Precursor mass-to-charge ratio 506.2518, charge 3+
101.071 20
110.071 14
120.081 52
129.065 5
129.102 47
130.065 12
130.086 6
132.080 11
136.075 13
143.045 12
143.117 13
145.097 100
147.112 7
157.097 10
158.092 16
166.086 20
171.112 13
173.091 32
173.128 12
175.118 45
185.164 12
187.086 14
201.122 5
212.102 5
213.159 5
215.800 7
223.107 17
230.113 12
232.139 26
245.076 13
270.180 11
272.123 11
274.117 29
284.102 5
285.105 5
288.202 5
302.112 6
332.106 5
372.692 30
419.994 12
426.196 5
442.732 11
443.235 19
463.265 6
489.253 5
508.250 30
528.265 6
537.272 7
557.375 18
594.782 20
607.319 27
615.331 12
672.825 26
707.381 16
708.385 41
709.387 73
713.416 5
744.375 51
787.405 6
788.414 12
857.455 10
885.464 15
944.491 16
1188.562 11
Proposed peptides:
* TAGVDESIHVFEGR 99%
PTMs: none; Chemical formula: C65H101N19O23; Precursor mass error: +1.2 ppm; Share of listed intensity explained: 59%; Cleavages seen: 11 of 13; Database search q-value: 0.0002
Peak labels:
mz,ion
145.097,a2+
120.081,imm. F
744.375,y6+
129.102,int GV-CO
175.118,y1+
173.091,b2+
372.692,y6++
508.250,y4+
607.319,y5+
672.825,y12++
232.139,y2+
101.071,int AG-CO
594.782,y10++
944.491,y8+
158.092,y1-NH3+
110.071,imm. H
245.076,int DE
173.128,int SI-CO
230.113,b3+
272.123,int GVD
1188.562,y10+
157.097,int GV
857.455,y7+
537.272,y9++
528.265,y9-H2O++
212.102,b3-H2O+
426.196,b5-H2O+
332.106,int DES
201.122,int SI
129.065,int AG

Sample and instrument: For digestion, trypsin was used. The mass spectrometer was Q Exactive HF.